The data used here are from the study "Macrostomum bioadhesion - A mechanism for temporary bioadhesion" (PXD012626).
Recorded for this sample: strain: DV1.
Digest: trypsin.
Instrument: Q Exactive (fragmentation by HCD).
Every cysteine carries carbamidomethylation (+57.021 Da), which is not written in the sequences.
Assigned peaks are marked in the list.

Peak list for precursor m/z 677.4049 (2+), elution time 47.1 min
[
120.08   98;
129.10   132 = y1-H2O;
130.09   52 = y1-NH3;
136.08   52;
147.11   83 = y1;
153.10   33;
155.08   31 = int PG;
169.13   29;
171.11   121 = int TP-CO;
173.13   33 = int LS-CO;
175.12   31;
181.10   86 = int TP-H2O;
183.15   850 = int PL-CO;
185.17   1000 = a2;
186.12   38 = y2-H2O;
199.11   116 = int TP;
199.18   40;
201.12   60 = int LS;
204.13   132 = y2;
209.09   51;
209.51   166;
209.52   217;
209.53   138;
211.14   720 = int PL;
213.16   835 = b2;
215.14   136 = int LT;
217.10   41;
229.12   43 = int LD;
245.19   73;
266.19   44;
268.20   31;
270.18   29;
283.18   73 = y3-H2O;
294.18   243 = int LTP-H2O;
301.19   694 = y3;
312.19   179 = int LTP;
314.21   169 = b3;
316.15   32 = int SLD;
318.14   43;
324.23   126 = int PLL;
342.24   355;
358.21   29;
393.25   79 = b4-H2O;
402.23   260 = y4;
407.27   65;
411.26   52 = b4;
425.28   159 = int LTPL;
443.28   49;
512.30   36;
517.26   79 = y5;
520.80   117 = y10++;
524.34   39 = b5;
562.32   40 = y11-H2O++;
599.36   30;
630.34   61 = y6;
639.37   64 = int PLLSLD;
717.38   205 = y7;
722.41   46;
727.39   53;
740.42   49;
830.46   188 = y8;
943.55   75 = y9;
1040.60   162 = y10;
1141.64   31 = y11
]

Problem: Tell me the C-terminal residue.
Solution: The residue is lysine (K).

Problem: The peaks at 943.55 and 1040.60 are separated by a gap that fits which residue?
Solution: The gap amounts to 97.05; the matching residue is proline (P) at residue mass 97.05.

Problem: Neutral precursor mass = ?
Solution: 1352.795 Da, which is the difference m/z − 1.00728 multiplied by 2.

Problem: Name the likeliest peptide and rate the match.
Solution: VLTPLLSLDTPGK, 99%

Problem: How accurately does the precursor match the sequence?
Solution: m/z (calc) = 677.4030; error = +2.8 ppm.